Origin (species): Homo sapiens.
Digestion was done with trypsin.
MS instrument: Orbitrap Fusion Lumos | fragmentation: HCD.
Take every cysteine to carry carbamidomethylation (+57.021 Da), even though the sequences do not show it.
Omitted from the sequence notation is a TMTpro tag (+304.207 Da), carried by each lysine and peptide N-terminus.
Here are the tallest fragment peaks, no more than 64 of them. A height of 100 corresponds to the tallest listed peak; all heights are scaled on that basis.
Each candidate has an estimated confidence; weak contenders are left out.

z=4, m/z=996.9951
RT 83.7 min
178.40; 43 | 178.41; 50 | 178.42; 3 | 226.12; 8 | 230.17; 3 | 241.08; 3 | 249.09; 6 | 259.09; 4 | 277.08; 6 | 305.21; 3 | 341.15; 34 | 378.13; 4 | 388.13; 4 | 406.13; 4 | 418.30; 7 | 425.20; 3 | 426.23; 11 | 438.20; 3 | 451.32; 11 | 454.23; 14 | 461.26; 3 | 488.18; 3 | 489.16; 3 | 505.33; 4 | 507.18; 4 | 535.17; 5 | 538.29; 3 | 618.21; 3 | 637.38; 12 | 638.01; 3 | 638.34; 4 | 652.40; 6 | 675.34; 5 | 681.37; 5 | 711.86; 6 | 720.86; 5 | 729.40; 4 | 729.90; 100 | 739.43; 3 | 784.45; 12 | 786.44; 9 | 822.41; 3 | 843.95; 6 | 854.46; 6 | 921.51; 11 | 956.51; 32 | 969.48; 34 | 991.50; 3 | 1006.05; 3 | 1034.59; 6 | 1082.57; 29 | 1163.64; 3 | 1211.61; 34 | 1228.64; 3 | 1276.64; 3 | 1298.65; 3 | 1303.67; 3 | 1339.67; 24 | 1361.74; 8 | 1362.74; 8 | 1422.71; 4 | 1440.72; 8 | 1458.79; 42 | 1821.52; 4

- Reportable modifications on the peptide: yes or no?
  Yes, it has oxidation on M11.

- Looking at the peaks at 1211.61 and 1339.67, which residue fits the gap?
  The residue mass of glutamine (Q) is 128.06, which matches the gap of 128.06.

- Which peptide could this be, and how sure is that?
    LSFSDDIEQTM[Oxidation]EEEVPQDIPPTELHFGEK	99%

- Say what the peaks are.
  * 729.90 = y10 2+
* 1458.79 = y10
* 969.48 = b6
* 1211.61 = b8
* 341.15 = internal-PQD
* 956.51 = y14 2+
* 1082.57 = b7
* 1339.67 = b9
* 454.23 = internal-EVPQ
* 637.38 = y3
* 784.45 = y4
* 921.51 = y5
* 451.32 = y1
* 786.44 = y11 2+
* 1440.72 = b10
* 226.12 = internal-PQ
* 1362.74 = y9 M+1
* 1361.74 = y9
* 418.30 = b1
* 277.08 = internal-M[Oxidation]E
* 249.09 = internal-TM[Oxidation]
* 652.40 = b3
* 854.46 = b5
* 1034.59 = y6
* 843.95 = y12 2+
* 681.37 = y9 2+
* 535.17 = internal-M[Oxidation]EEE
* 675.34 = internal-PPTELH
* 406.13 = internal-M[Oxidation]EE
* 505.33 = b2
* 378.13 = internal-TM[Oxidation]E
* 1422.71 = b10-H2O
* 388.13 = internal-EEE
* 259.09 = internal-EE
* 507.18 = internal-TM[Oxidation]EE
* 638.34 = y14 3+ M+1
* 739.43 = b4
* 241.08 = internal-EE-H2O
* 305.21 = intact tag
* 1163.64 = y7
* 425.20 = internal-PPTE
* 461.26 = y5 2+
* 638.01 = y14 3+
* 538.29 = internal-PPTEL
* 1006.05 = y15 2+

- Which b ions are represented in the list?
  b1, b2, b3, b4, b5, b6, b7, b8, b9 and b10.

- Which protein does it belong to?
  1-phosphatidylinositol 4,5-bisphosphate phosphodiesterase gamma-2 (PLCG2, P16885), residues 503 to 531.

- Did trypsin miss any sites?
  There are none.